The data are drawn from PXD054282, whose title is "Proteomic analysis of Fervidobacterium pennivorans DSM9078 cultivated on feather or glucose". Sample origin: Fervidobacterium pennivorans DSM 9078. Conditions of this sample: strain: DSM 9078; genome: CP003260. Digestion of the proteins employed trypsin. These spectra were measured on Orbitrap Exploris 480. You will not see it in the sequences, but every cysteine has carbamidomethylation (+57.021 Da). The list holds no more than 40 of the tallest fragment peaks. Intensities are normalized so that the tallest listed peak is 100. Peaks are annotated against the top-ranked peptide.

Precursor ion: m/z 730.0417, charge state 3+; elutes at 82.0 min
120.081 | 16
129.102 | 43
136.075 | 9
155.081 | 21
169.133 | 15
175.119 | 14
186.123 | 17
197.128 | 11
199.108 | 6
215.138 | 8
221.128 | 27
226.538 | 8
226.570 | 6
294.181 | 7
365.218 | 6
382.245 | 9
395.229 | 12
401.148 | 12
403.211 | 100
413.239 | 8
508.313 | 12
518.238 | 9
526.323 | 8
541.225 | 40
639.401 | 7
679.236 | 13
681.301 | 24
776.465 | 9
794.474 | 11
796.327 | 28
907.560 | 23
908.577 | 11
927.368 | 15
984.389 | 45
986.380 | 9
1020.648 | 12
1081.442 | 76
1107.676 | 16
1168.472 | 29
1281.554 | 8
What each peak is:
- y1, 175.119
- y3, 403.211
- y4, 518.238
- y5, 681.301
- y6, 796.327
- y7, 927.368
- y8, 984.389
- y9, 1081.442
- y9++, 541.225
- y10, 1168.472
- y11, 1281.554
- b2, 186.123
- b4, 382.245
- b8, 794.474
- b9, 907.560
- b10, 1020.648
- b11, 1107.676
- b4-NH3, 365.218
- b8-H2O, 776.465
- int. PG, 155.081
- int. PV-CO, 169.133
- int. PV, 197.128
- int. PT, 199.108
- int. TL, 215.138
- int. PVP, 294.181
- int. PVPT, 395.229
- int. PGMD, 401.148
- int. PTLT, 413.239
- int. PVPTL, 508.313
- int. PTLTL, 526.323
- int. PGMDYD, 679.236
- immonium Y, 136.075
Peptide call: GKPVPTLTLLSPGMDYDPMR
How sure: almost certain, 99%
Monoisotopic mass: 2187.1068 Da | Intensity explained: 83% | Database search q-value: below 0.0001 | From protein: ABC-type dipeptide transport system, periplasmic component (Ferpe_1462, H9UDD8) | Position in protein: 433-452 | Observed mass: 2187.103 Da